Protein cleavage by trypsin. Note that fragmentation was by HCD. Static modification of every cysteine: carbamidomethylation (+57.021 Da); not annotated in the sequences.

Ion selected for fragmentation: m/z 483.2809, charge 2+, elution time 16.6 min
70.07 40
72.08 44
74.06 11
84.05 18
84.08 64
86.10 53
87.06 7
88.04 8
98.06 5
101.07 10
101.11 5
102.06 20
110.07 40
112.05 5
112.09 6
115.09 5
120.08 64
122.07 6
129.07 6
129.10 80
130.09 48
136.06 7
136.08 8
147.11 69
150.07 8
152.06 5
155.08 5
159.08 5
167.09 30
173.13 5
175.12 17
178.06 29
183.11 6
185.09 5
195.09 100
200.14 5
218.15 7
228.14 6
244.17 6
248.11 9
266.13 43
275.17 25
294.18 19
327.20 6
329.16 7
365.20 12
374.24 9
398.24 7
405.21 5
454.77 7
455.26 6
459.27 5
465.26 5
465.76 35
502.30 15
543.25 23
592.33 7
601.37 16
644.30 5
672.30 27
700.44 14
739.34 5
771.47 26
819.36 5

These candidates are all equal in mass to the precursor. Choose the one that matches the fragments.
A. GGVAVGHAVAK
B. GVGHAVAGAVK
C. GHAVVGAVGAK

Result: C, GHAVVGAVGAK. The b and y ions that match come to 3 for A, 4 for B and 13 for C.

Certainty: high
Peak annotations: 195.09 b2; 129.10 y1-H2O; 147.11 y1; 84.08 immonium K-NH3; 130.09 y1-NH3; 72.08 immonium V; 266.13 b3; 110.07 immonium H; 167.09 a2; 771.47 y9; 275.17 y3; 601.37 y7; 502.30 y6; 700.44 y8; 365.20 b4; 101.07 int(GA-CO); 248.11 b3-H2O; 374.24 y4; 454.77 y10++; 592.33 b7; 218.15 y2; 228.14 int(VGA); 129.07 int(GA); 327.20 int(AVVG); 101.11 immonium K; 200.14 y2-H2O